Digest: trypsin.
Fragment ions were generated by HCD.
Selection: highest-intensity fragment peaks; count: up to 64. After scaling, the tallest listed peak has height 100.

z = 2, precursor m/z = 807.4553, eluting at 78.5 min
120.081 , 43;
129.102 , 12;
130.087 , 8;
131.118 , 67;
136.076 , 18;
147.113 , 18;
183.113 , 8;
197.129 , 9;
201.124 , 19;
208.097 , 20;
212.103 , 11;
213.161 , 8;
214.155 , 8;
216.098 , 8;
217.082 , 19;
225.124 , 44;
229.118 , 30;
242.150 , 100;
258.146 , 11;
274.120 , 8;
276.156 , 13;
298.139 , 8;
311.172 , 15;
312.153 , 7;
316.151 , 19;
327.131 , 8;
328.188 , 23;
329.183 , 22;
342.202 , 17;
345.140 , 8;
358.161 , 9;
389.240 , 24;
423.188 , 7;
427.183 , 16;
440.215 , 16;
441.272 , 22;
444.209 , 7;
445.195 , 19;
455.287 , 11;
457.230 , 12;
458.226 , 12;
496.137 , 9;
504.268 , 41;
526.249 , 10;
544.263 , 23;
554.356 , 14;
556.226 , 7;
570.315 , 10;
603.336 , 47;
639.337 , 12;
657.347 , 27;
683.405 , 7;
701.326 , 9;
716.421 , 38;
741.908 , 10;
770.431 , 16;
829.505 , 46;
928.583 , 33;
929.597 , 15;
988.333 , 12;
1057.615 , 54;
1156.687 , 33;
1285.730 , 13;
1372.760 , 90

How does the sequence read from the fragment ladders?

Precursor: m/z 807.4553; charge: 2+; neutral mass: 1612.896 Da.

Here is the y series, read from the C-terminus and starting from water plus a proton (19.018):
y1 147.113: +128.095 = K
y2 276.156: +129.043 = E
y3 389.240: +113.084 = L/I
y4 504.268: +115.028 = D
y5 603.336: +99.068 = V
y6 716.421: +113.085 = L/I
y7 829.505: +113.084 = L/I
y8 928.583: +99.078 = V
y9 1057.615: +129.032 = E
y10 1156.687: +99.072 = V
y11 1285.730: +129.043 = E
y12 1372.760: +87.030 = S
From the last y ion up to MH+: 241.14 = a mass that would fit L/I + Q

b series | from N-terminus | start H+ (1.007):
b2 242.150: +241.143 = a mass that would fit L/I + Q
b3 329.183: +87.033 = S
b4 458.226: +129.043 = E

Combined: <241.143>SEVEVLLVDLEK. These steps give only the mass of each gap. Each L may be isoleucine.

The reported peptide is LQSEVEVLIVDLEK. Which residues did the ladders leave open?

- LQ: calculated 241.143, observed 241.143
The peptide's calculated mass is 1612.892 Da.

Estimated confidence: 99%
Ions assigned: b(2) (242.150); y(12) (1372.760); y(9) (1057.615); y(5) (603.336); y(7) (829.505); b(2)-17 (225.124); y(4) (504.268); y(6) (716.421); y(10) (1156.687); y(8) (928.583); internal-EV (229.118); y(3) (389.240); internal-VEV (328.188); internal-VEVL (441.272); b(3) (329.183); internal-SEV (316.151); internal-SEVE (445.195); internal-SE (217.082); internal-EV-28 (201.124); y(1) (147.113); internal-EVL (342.202); b(4)-18 (440.215); b(3)-18 (311.172); y(11) (1285.730); y(2) (276.156); b(4) (458.226); y(1)-18 (129.102); internal-EVEV (457.230); y(2)-18 (258.146); internal-EVLI (455.287); y(13)-18(2+) (741.908); internal-EVE (358.161); y(1)-17 (130.087); internal-VL (213.161); internal-QS (216.098); a(2) (214.155); internal-SEV-18 (298.139); internal-QSE-18 (327.131); internal-QSE (345.140); b(3)-17 (312.153); internal-QSEV (444.209)